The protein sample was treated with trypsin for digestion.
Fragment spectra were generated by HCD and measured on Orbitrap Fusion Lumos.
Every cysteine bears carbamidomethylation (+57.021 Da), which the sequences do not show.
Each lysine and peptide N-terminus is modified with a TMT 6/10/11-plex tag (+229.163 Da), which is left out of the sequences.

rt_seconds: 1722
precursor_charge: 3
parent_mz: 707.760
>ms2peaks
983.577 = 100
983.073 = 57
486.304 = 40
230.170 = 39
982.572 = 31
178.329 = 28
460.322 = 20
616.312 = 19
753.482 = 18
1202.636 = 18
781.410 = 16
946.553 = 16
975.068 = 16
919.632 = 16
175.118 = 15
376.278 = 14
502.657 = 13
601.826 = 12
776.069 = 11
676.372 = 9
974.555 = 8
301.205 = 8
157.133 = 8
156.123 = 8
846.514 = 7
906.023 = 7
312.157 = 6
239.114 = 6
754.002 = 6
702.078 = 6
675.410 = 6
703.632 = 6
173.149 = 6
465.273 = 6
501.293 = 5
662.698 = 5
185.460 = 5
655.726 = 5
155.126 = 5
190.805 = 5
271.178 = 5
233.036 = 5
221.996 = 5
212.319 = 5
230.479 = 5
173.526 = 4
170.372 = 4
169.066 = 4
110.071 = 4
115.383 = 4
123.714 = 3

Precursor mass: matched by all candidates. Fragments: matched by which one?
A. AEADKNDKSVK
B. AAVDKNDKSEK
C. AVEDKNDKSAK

Candidate A. Matched ions (b and y): 10 for A, 2 for B and 2 for C.

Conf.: 0.99
What each peak is:
cleaved tag: 230.17
b1: 301.21
y1: 376.28
y4^2+: 460.32
b3: 501.29
b7^2+: 601.83
b4: 616.31
precursor-NH3^3+: 702.08
y7^2+: 753.48
y9^2+: 846.51
y4: 919.63
b7: 1202.64